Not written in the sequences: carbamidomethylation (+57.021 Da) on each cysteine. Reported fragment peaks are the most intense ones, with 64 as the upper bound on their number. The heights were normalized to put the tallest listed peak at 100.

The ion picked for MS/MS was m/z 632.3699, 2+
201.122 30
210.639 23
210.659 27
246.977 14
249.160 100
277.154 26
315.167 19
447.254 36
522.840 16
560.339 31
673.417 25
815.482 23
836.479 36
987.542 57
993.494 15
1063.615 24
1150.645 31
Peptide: LSGGLYIITAQK (prob. 0.99)
Elemental formula: C58H98N14O17 | Precursor error: +1.4 ppm | Intensity explained: 67% | Backbone bonds with an ion: 7 of 11 | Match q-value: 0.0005 | Protein: Diflavin flavoprotein (L3556_13515, A0ABT6F291) | Residues: 425-436 | Precursor neutral mass: 1262.725 Da | Stretches of unproven order: T9-K12
Peak assignments: 447.254 = y4; 560.339 = y5; 673.417 = y6; 836.479 = y7; 1063.615 = y10; 1150.645 = y11; 201.122 = b2; 315.167 = b4; 249.160 = int(LY-CO); 277.154 = int(LY)

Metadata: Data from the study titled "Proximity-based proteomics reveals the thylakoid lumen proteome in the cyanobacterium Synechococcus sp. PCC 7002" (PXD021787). The study covers Synechococcus sp. and Picosynechococcus sp. PCC 7002. Sample details: strain: PCC 7002; material: cells; medium: A+ medium, 37 °C, continuous light; treatment: biotin-phenol 2.5 mM 30 min then H2O2 10 mM 1 min (APEX2 labelling); extract: streptavidin enrichment of biotinylated proteins, on-bead trypsin digest. The enzyme used for digestion was trypsin. Mass spectrometer used: Q Exactive HF-X. Peaks come from MaxQuant's processed lists, in which most multiply charged fragments are given as 1+.